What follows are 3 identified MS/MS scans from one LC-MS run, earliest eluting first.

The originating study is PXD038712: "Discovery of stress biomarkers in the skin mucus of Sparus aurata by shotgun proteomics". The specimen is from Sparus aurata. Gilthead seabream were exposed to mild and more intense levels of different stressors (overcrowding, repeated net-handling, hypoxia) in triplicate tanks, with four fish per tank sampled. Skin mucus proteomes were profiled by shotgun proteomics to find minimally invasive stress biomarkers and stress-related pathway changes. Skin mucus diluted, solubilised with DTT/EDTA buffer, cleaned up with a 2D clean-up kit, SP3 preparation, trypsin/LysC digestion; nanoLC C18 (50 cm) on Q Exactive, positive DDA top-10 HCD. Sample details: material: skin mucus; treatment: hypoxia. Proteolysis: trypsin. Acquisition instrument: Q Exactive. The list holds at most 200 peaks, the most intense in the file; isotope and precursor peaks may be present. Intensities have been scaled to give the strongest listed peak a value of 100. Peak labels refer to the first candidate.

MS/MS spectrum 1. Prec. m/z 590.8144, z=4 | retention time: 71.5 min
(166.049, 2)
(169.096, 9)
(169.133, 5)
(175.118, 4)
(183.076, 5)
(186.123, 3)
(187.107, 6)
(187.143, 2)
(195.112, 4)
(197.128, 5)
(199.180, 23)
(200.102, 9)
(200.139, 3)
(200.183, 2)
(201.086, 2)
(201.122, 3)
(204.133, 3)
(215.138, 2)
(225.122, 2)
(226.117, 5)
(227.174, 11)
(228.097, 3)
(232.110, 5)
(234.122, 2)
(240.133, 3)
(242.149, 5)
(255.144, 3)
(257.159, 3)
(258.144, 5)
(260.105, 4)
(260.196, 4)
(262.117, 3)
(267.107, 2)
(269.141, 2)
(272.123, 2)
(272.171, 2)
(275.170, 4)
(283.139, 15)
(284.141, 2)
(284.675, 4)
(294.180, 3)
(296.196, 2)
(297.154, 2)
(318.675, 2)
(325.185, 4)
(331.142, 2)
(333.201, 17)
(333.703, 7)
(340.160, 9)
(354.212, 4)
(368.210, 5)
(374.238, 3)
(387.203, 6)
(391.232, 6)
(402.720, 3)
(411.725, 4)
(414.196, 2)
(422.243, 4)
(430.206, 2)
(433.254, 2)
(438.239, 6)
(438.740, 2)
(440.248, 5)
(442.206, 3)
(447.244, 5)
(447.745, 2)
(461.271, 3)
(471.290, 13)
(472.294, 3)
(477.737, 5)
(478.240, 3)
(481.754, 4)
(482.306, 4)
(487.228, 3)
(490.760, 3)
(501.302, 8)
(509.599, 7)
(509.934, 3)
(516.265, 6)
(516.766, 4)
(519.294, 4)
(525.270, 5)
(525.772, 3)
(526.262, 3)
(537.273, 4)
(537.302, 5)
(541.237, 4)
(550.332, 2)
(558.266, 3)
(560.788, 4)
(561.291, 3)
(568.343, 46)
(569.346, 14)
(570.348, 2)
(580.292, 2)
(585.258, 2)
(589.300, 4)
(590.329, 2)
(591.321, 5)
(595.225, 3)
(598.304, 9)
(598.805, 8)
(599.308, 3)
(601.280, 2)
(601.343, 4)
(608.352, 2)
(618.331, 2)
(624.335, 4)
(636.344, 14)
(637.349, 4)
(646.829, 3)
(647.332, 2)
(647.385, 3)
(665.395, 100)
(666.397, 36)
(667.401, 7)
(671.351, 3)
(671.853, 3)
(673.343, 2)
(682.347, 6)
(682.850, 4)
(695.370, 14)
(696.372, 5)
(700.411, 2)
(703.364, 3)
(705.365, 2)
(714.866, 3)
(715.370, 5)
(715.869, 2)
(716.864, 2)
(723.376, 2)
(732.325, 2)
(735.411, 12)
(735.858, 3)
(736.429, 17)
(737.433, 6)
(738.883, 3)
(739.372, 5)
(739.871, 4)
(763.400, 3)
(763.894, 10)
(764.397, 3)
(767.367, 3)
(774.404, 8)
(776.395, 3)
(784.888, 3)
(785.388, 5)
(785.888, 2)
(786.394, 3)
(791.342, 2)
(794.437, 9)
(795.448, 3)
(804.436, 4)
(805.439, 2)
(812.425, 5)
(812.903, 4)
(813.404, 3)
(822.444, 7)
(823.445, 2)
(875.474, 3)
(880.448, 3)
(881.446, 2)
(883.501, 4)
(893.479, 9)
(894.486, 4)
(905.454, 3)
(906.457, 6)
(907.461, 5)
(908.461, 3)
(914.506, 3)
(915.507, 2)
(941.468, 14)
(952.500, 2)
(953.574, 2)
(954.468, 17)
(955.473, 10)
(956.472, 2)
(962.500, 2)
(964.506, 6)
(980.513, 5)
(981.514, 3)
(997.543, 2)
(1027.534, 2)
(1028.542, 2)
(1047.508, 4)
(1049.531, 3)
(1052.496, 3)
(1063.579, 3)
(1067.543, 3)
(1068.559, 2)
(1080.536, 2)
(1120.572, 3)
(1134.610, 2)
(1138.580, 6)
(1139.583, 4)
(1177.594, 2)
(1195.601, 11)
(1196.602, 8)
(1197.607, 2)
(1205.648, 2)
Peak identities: 275.17 y2; 374.24 y3; 471.29 y4; 568.34 y5; 284.68 y5^2+; 665.40 y6; 333.20 y6^2+; 736.43 y7; 883.50 y8; 997.54 y9; 186.12 b2; 537.27 b5; 269.14 b5^2+; 636.34 b6; 318.68 b6^2+; 735.41 b7; 368.21 b7^2+; 822.44 b8; 411.73 b8^2+; 893.48 b9; 447.24 b9^2+; 980.51 b10; 490.76 b10^2+; 1067.54 b11; 1138.58 b12; 1195.60 b13; 598.30 b13^2+; 646.83 b14^2+; 682.35 b15^2+; 739.37 b16^2+; 812.90 b17^2+; 257.16 y2-18; 258.14 y2-17; 169.10 b2-17; 618.33 b6-18; 804.44 b8-18; 402.72 b8-18^2+; 875.47 b9-18; 438.24 b9-18^2+; 962.50 b10-18; 481.75 b10-18^2+; 1049.53 b11-18; 525.27 b11-18^2+; 1120.57 b12-18; 560.79 b12-18^2+; 1177.59 b13-18; 673.34 b15-18^2+; 608.35 a6; 169.13 int. PV-28; 187.11 int. VS; 195.11 int. PP; 197.13 int. PV; 226.12 int. AGP; 234.12 int. NF-28; 262.12 int. NF; 283.14 int. PAN; 294.18 int. PPV; 297.15 int. AGPA; 325.19 int. PVQ; 340.16 int. GPAN; 391.23 int. PPPV; 430.21 int. PANF; 284.14 int. PAN M+1; 333.70 y6^2+ M+1; 438.74 b9-18^2+ M+1; 447.75 b9^2+ M+1; 472.29 y4 M+1; 525.77 b11-18^2+ M+1; 561.29 b12-18^2+ M+1; 569.35 y5 M+1; 570.35 y5 M+2; 598.81 b13^2+ M+1; 599.31 b13^2+ M+2; 637.35 b6 M+1; 647.33 b14^2+ M+1; 666.40 y6 M+1; 667.40 y6 M+2; 682.85 b15^2+ M+1; 737.43 y7 M+1; 739.87 b16^2+ M+1; 805.44 b8-18 M+1; 813.40 b17^2+ M+1; 823.45 b8 M+1; 894.49 b9 M+1; 981.51 b10 M+1; 1139.58 b12 M+1; 1196.60 b13 M+1; 1197.61 b13 M+2
Putative IDs: {"KGHVDVVSASSAGPANFAPPPVQK": "99%"}
From protein: Calpastatin (cast, A0A671UB59) | Observed mass: 2359.228 Da

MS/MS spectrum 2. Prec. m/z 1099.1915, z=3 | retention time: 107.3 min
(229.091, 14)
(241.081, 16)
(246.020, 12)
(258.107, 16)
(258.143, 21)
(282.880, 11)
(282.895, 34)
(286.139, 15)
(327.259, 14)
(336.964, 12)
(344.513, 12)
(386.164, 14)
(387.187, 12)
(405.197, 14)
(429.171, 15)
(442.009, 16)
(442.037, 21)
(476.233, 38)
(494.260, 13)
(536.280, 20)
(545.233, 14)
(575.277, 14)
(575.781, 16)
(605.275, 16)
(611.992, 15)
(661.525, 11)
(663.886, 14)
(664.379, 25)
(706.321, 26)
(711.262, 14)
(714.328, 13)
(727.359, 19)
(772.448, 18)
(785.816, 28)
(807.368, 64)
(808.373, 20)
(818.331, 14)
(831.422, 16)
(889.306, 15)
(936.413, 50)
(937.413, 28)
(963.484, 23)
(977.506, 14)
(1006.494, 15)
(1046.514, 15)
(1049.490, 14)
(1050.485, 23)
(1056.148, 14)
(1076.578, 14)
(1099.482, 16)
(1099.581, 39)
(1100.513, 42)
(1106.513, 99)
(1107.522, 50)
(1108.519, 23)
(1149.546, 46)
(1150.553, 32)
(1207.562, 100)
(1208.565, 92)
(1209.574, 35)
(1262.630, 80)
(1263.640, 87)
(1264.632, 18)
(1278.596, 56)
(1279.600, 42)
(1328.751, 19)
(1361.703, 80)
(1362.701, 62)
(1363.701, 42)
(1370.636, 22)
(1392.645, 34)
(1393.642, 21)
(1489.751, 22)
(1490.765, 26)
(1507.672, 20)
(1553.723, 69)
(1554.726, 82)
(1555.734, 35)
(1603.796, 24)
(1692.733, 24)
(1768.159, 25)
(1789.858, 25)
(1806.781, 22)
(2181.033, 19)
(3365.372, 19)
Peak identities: 405.20 y3; 476.23 y4; 605.28 y5; 706.32 y6; 807.37 y7; 936.41 y8; 1049.49 y9; 1106.51 y10; 1207.56 y11; 1278.60 y12; 1392.65 y13; 1692.73 y16; 1806.78 y17; 286.14 b3; 727.36 b8; 963.48 b10; 1149.55 b12; 575.28 b12^2+; 1262.63 b13; 1361.70 b14; 1489.75 b15; 1603.80 b16; 1789.86 b18; 387.19 y3-18; 258.14 a3; 229.09 int. NN; 258.11 int. GEA; 429.17 int. QNGE; 575.78 b12^2+ M+1; 808.37 y7 M+1; 937.41 y8 M+1; 1107.52 y10 M+1; 1108.52 y10 M+2; 1150.55 b12 M+1; 1208.57 y11 M+1; 1209.57 y11 M+2; 1263.64 b13 M+1; 1279.60 y12 M+1; 1362.70 b14 M+1; 1363.70 b14 M+2; 1393.64 y13 M+1; 1490.77 b15 M+1
Putative IDs: {"VGEAGAEIVHDALVQNGENNATGLETTEAEEK": "99%"}
From protein: Paralemmin 3 (palm3, A0A671U4L7) | Observed mass: 3294.553 Da

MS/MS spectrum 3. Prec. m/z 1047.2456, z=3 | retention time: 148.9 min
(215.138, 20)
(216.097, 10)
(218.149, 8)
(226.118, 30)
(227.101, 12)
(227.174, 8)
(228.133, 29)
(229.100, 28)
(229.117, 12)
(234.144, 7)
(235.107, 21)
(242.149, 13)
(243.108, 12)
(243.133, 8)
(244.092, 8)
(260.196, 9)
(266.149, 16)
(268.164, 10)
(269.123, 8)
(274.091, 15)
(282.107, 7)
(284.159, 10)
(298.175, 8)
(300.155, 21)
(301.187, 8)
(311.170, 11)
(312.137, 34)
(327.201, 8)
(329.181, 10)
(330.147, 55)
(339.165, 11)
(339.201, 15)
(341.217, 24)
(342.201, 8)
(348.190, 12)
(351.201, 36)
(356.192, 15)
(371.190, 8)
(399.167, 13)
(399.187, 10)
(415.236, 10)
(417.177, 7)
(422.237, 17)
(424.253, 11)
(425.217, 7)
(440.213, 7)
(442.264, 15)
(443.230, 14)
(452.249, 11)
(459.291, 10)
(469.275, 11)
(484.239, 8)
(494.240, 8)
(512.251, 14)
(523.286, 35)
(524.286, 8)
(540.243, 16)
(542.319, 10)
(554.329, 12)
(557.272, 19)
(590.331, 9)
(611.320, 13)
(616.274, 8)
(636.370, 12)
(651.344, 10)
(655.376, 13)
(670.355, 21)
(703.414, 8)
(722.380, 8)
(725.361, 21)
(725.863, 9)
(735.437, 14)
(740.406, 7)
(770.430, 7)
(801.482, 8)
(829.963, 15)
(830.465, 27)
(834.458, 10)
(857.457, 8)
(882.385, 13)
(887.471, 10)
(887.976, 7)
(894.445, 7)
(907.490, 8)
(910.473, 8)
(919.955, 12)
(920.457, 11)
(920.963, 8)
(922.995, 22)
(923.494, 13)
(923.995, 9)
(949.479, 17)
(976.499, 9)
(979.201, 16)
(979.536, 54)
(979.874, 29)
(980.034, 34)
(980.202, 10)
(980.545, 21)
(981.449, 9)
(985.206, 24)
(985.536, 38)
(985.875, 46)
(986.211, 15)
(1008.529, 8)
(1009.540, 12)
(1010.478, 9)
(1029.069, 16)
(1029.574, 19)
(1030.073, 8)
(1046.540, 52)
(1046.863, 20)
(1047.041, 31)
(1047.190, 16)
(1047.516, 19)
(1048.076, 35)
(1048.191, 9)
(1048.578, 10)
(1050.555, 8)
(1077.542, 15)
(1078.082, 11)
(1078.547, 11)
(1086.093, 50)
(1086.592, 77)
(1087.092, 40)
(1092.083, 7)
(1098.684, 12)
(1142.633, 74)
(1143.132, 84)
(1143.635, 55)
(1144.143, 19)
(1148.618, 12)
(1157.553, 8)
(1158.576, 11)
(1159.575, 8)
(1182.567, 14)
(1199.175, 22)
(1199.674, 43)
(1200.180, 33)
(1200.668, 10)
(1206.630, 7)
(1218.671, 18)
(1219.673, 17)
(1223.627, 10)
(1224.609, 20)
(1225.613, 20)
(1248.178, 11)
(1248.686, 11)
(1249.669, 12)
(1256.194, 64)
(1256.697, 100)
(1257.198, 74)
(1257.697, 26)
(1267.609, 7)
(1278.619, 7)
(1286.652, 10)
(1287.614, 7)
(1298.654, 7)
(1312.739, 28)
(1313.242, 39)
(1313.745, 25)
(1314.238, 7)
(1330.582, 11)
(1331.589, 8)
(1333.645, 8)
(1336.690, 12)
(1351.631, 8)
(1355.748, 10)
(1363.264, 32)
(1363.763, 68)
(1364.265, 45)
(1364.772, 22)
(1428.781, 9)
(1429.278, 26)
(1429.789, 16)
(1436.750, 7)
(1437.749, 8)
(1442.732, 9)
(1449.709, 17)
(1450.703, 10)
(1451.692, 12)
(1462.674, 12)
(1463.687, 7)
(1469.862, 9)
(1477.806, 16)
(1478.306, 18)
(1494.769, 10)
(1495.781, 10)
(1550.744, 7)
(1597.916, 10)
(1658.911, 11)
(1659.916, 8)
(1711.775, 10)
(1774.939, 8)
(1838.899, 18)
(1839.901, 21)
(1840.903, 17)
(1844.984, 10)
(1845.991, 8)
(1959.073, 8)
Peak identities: 351.20 y3; 422.24 y4; 523.29 y5; 636.37 y6; 735.44 y7; 907.49 y9; 1008.53 y10; 1218.67 y12; 1658.91 y16; 829.96 y16^2+; 887.47 y17^2+; 1844.98 y18; 923.00 y18^2+; 979.54 y19^2+; 1029.07 y20^2+; 1086.09 y21^2+; 1142.63 y22^2+; 1199.18 y23^2+; 1256.19 y24^2+; 1312.74 y25^2+; 1363.26 y26^2+; 1428.78 y27^2+; 985.21 y28^3+; 284.16 b3; 266.15 b3-18; 611.32 b6-18; 725.36 b7-18; 300.16 int. LAD; 311.17 int. TIN-18; 312.14 int. PMT-18; 327.20 int. INV; 329.18 int. TIN; 330.15 int. PMT; 341.22 int. INL; 417.18 int. SPMT; 442.26 int. TINL; 443.23 int. PMTI; 484.24 int. PLTGD; 557.27 int. PMTIN; 670.36 int. PMTINL; 524.29 y5 M+1; 830.47 y16^2+ M+1; 887.98 y17^2+ M+1; 923.49 y18^2+ M+1; 924.00 y18^2+ M+2; 980.03 y19^2+ M+1; 985.54 y28^3+ M+1; 985.88 y28^3+ M+2; 986.21 y28^3+ M+3; 1029.57 y20^2+ M+1; 1030.07 y20^2+ M+2; 1086.59 y21^2+ M+1; 1087.09 y21^2+ M+2; 1143.13 y22^2+ M+1; 1143.64 y22^2+ M+2; 1144.14 y22^2+ M+3; 1199.67 y23^2+ M+1; 1200.18 y23^2+ M+2; 1219.67 y12 M+1; 1256.70 y24^2+ M+1; 1257.20 y24^2+ M+2; 1257.70 y24^2+ M+3; 1313.24 y25^2+ M+1; 1313.75 y25^2+ M+2; 1314.24 y25^2+ M+3; 1363.76 y26^2+ M+1; 1364.27 y26^2+ M+2; 1364.77 y26^2+ M+3; 1429.28 y27^2+ M+1; 1429.79 y27^2+ M+2; 1659.92 y16 M+1; 1845.99 y18 M+1
Putative IDs: {"VSPMTINLINVLADNGRLPLTGDVITAFGK": "99%"}
Observed mass: 3138.715 Da